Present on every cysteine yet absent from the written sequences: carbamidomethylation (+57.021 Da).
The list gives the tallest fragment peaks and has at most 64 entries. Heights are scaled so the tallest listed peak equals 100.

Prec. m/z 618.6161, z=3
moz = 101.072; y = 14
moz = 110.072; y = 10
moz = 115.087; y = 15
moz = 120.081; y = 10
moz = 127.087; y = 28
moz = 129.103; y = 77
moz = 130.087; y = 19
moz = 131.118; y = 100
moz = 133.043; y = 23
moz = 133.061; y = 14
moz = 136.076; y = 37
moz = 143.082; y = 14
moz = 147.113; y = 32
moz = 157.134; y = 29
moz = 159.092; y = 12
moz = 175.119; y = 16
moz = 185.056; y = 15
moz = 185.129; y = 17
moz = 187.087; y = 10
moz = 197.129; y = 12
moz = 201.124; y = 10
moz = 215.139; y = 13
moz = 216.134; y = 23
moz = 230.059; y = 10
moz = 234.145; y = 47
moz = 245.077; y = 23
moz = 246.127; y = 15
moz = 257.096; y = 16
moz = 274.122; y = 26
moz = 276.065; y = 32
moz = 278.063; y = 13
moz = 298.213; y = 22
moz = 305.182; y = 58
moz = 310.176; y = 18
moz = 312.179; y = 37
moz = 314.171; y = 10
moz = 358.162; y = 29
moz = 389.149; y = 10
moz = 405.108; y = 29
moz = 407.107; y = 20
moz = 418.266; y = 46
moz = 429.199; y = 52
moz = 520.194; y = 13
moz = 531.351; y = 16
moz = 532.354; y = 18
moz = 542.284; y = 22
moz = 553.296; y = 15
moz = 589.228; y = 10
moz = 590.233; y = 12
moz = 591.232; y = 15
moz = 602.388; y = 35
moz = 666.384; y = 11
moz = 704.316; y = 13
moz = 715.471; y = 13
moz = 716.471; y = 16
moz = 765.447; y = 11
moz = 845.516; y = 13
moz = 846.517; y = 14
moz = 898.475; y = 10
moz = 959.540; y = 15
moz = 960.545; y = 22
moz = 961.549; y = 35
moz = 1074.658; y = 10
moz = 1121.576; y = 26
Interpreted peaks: {"175.119": "y1 +R", "312.179": "y2 +H", "898.475": "y8", "110.072": "imm. H", "136.076": "imm. Y", "159.092": "imm. W"}
Top candidate: VWYDDNYSATVLDHR, probability 0.60
Precursor neutral mass: 1852.826 Da

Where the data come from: In terms of species, the sample is from Neurospora crassa. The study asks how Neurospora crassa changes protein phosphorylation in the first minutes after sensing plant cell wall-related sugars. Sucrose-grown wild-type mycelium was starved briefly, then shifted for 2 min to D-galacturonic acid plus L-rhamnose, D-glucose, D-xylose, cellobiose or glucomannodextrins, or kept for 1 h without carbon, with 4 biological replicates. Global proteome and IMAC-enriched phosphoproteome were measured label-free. Protease for the digest: trypsin. Acquisition instrument: Q Exactive.